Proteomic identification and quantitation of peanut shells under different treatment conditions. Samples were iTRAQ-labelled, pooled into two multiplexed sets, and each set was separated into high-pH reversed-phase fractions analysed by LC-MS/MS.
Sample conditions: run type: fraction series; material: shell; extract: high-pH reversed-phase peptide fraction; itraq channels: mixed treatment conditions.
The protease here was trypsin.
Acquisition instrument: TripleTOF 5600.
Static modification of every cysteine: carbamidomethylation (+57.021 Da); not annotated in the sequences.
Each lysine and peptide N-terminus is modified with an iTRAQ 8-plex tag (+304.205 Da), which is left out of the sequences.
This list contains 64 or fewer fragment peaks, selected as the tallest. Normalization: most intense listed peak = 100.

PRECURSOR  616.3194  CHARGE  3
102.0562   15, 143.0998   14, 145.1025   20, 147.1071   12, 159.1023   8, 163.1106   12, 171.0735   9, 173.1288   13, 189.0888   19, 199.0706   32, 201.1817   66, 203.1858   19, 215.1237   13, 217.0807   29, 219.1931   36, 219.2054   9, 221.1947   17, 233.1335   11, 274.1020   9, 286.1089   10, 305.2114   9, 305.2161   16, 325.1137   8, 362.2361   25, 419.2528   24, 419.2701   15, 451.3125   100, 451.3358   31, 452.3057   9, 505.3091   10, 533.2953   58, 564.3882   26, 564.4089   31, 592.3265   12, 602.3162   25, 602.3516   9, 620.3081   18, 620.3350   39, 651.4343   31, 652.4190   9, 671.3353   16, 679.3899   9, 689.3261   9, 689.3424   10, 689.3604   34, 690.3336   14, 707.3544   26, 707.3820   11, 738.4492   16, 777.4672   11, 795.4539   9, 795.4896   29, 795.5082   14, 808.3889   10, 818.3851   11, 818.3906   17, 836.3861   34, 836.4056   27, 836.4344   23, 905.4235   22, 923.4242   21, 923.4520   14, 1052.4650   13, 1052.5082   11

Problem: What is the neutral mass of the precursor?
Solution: (m/z − 1.00728) × 3 = 1845.936 Da.

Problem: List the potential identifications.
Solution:
1. GGNSSESEGSSIK [0.99]

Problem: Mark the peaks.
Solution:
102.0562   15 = E immonium, 143.0998   14 = ?, 145.1025   20 = ?, 147.1071   12 = ?, 159.1023   8 = ?, 163.1106   12 = ?, 171.0735   9 = ?, 173.1288   13 = ?, 189.0888   19 = ?, 199.0706   32 = internal SE-H2O, 201.1817   66 = ?, 203.1858   19 = ?, 215.1237   13 = ?, 217.0807   29 = internal SE, 219.1931   36 = ?, 219.2054   9 = ?, 221.1947   17 = ?, 233.1335   11 = ?, 274.1020   9 = internal SEG, 286.1089   10 = ?, 305.2114   9 = cleaved tag, 305.2161   16 = ?, 325.1137   8 = ?, 362.2361   25 = b(1), 419.2528   24 = b(2), 419.2701   15 = ?, 451.3125   100 = y(1), 451.3358   31 = ?, 452.3057   9 = ?, 505.3091   10 = a(3), 533.2953   58 = b(3), 564.3882   26 = ?, 564.4089   31 = y(2), 592.3265   12 = ?, 602.3162   25 = b(4)-H2O, 602.3516   9 = ?, 620.3081   18 = ?, 620.3350   39 = b(4), 651.4343   31 = y(3), 652.4190   9 = ?, 671.3353   16 = ?, 679.3899   9 = ?, 689.3261   9 = ?, 689.3424   10 = ?, 689.3604   34 = b(5)-H2O, 690.3336   14 = b(5)-NH3, 707.3544   26 = b(5), 707.3820   11 = ?, 738.4492   16 = ?, 777.4672   11 = y(5)-H2O, 795.4539   9 = ?, 795.4896   29 = y(5), 795.5082   14 = ?, 808.3889   10 = ?, 818.3851   11 = ?, 818.3906   17 = b(6)-H2O, 836.3861   34 = ?, 836.4056   27 = b(6), 836.4344   23 = ?, 905.4235   22 = b(7)-H2O, 923.4242   21 = b(7), 923.4520   14 = ?, 1052.4650   13 = b(8), 1052.5082   11 = ?

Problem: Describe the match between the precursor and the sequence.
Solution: The error is -9.0 ppm relative to the theoretical m/z of 616.3249.

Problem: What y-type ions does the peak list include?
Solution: y1, y2, y3 and y5.